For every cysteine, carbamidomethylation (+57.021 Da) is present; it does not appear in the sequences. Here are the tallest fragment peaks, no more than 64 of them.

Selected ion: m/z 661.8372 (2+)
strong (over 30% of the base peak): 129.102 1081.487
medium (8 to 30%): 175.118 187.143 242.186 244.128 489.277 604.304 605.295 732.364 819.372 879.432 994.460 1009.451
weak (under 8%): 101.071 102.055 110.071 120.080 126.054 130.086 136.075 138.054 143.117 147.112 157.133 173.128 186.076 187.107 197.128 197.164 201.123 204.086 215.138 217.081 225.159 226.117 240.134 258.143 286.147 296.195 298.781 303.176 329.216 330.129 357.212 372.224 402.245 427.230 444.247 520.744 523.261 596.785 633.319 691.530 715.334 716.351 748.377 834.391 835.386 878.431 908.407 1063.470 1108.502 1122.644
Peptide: LKSDFQDSVQR
Chance of being right: 0.99
Mass error: -2.1 ppm; Matched intensity: 49%; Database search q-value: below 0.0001; Source protein: STX7 (MEDL_38127, A0A8S3T341); Taxon: Mytilus edulis; Order not fixed by the main ion series: none
Peaks accounted for: 1081.487 y9; 879.432 y7; 489.277 y4; 994.460 y8; 605.295 y10++; 242.186 b2; 175.118 y1; 732.364 y6; 604.304 y5; 1063.470 y9-H2O; 329.216 b3; 120.080 Imm-F; 101.071 Imm-Q; 187.107 internal SV; 402.245 y3; 303.176 y2; 286.147 y2-NH3; 715.334 y6-NH3; 225.159 b2-NH3; 444.247 b4; 834.391 b7; 596.785 y10-NH3++

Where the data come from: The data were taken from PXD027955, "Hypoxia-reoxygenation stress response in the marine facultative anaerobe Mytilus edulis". The sample is from Mytilus edulis. Sample details: material: digestive gland mitochondria; extract: phosphoprotein enrichment; treatment: normoxic control. Proteins were subjected to digestion with trypsin. Acquisition was done on Q Exactive.